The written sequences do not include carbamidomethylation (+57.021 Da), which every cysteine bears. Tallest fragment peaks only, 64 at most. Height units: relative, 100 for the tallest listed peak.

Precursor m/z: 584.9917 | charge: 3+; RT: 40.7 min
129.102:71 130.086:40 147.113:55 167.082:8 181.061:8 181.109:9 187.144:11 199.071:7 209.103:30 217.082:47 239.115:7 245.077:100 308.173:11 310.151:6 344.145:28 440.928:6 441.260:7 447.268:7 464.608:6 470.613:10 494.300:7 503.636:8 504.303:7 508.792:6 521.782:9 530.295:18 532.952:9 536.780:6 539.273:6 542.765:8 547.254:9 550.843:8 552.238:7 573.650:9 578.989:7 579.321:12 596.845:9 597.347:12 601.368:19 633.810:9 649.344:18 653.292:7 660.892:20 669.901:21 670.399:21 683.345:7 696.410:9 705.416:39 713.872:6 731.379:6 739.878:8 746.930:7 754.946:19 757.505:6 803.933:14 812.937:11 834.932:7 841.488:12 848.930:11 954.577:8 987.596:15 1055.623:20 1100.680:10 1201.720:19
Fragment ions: y(1)-H2O at 129.102; y(1)-NH3 at 130.086; y(1) at 147.113; int(AH-CO) at 181.109; int(AH) at 209.103; a(2) at 217.082; int(HT) at 239.115; b(2) at 245.077; int(VAH) at 308.173; int(AHT) at 310.151; b(3) at 344.145; y(12)^3 at 470.613; y(8)^2 at 494.300; y(13)^3 at 503.636; y(9)^2 at 550.843; b(5) at 552.238; p-H2O^3 at 578.989; p-NH3^3 at 579.321; y(10)^2 at 601.368; b(11)^2 at 633.810; b(6) at 653.292; y(11)-H2O^2 at 660.892; y(11)^2 at 669.901; y(11)^2 M+1 at 670.399; b(12)^2 at 683.345; y(12)-H2O^2 at 696.410; y(12)^2 at 705.416; b(13)-NH3^2 at 731.379; b(13)^2 at 739.878; y(13)^2 at 754.946; y(6) at 757.505; b(14)^2 at 803.933; y(8) at 987.596; y(9) at 1100.680; y(10) at 1201.720
Top candidate: DEVAHTITENRVLKK
Est. probability: 99%
Mods: none | Monoisotopic mass: 1751.9530 Da | Explained intensity: 72% | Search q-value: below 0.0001 | From protein: non-specific serine/threonine protein kinase (LOC113495656, A0A7E5VPP5) | Neutral mass: 1751.953 Da | Stretches of unproven order: D1-E2, T8-E9, N10-R11

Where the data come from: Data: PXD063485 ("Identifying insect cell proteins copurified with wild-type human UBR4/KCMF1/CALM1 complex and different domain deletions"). Sample: Trichoplusia ni. Conditions of this sample: strain: High Five cells; material: purified recombinant human UBR4/KCMF1/CALM1 complex with copurified insect proteins; extract: HisTrap affinity and size-exclusion purification. The peptides come from proteins digested with trypsin. Measured on Orbitrap Exploris 480 (HCD).